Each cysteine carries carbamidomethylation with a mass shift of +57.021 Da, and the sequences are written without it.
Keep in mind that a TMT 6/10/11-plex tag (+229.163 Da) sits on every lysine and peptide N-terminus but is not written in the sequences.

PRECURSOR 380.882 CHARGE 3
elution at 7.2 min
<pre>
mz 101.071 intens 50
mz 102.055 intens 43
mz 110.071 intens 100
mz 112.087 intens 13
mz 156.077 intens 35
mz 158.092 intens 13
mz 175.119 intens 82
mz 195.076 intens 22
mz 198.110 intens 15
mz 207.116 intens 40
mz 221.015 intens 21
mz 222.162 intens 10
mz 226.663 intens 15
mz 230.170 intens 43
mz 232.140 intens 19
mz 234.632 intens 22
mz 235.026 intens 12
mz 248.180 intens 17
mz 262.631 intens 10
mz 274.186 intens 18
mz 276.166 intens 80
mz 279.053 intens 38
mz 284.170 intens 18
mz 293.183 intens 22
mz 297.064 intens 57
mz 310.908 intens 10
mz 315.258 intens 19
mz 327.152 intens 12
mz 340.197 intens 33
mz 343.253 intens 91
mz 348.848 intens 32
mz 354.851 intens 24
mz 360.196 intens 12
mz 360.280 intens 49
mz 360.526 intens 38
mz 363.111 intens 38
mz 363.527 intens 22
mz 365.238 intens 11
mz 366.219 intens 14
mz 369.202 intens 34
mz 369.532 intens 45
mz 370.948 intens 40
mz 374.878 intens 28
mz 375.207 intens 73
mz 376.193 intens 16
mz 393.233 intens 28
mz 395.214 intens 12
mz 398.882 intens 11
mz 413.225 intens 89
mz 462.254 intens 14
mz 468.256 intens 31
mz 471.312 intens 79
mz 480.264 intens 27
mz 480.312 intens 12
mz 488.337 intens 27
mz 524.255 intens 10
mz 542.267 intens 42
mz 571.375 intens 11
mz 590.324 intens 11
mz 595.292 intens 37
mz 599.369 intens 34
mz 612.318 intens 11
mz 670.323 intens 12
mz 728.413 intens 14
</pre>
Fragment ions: 101.07 [Imm-Q], 102.06 [Imm-E], 110.07 [Imm-H], 112.09 [Imm-R-17], 158.09 [y1-17], 175.12 [y1], 198.11 [y3-18(2+)], 207.12 [y3(2+)], 230.17 [whole tag], 262.63 [y4-18(2+)], 276.17 [y2], 315.26 [a1], 327.15 [y5-17(2+)], 343.25 [b1], 374.88 [prec-18(3+)], 375.21 [prec-17(3+)], 395.21 [y3-18], 413.23 [y3], 471.31 [b2], 524.26 [y4-18], 542.27 [y4], 571.38 [a3], 599.37 [b3], 670.32 [y5], 728.41 [b4]
Best match: LQQEHTR [99%]
Modifications: only the fixed ones; Theoretical neutral mass: 1139.6250 Da; Explained intensity: 52%; Cleavages seen: 6 of 6; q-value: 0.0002; Measured neutral mass: 1139.624 Da; Order not shown by the fragments: none

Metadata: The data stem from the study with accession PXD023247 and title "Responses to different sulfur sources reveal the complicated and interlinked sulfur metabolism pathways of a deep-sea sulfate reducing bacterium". The sample was obtained from Oceanidesulfovibrio marinus. Conditions of this sample: run type: fraction series; strain: CS1; material: cells. Enzyme: trypsin. Fragment spectra were generated by HCD and measured on Q Exactive Plus.